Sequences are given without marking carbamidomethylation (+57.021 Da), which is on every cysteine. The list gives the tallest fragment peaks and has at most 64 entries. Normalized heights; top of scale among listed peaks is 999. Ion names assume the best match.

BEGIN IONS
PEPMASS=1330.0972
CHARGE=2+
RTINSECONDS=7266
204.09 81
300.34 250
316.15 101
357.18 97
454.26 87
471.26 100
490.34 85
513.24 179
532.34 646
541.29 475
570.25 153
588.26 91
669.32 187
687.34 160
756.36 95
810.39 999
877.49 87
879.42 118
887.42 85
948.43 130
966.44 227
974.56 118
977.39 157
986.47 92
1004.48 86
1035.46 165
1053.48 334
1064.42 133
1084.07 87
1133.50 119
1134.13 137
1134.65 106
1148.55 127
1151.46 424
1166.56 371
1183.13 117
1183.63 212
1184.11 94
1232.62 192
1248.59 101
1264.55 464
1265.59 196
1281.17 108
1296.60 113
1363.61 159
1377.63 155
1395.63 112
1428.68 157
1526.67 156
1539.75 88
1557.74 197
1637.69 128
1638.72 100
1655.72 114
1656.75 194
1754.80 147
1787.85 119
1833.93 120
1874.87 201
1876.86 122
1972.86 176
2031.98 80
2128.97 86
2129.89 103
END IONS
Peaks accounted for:
y3	454.26
y4	541.29
y7	810.39
y8	977.39
y9	1064.42
y10	1151.46
y11	1264.55
y12	1363.61
y13	1526.67
y14	1655.72
y15	1754.80
y17	1972.86
y19	2128.97
b7	588.26
b8	687.34
b11	1004.48
b13	1296.60
b14	1395.63
y8-H3PO4	879.42
y9-H3PO4	966.44
y10-H3PO4	1053.48
y11-H3PO4	1166.56
y13-H3PO4	1428.68
y14-H3PO4	1557.74
y14-H2O	1637.69
y16-H3PO4	1787.85
y17-H3PO4	1874.87
b6-H2O	513.24
b7-H2O	570.25
b8-H2O	669.32
b9-H2O	756.36
b11-H2O	986.47
b14-H2O	1377.63
Candidate: SESGGLGVSMVEYVLSSS(+79.97)PGDSCLR(+6.02), confident
Formula: C100[13C]6H174N29O44PS2; Error: +5.6 ppm; Matched intensity: 61%; Residues the ladder does not order: S1-L6, S9-M10, P19-D21, C23-R25

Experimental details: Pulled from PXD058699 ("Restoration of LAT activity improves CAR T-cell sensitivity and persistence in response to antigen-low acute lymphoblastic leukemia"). The sample comes from Homo sapiens. Sample conditions: strain: Jurkat (CD22BBz CAR clone) co-incubated with NALM6; material: cells; time: 15 min co-incubation; extract: phosphopeptides (TiO2 and Fe-NTA enrichment); fraction: high pH fraction 11. The protein sample was treated with trypsin for digestion. Instrument and fragmentation method: Q Exactive HF-X, HCD.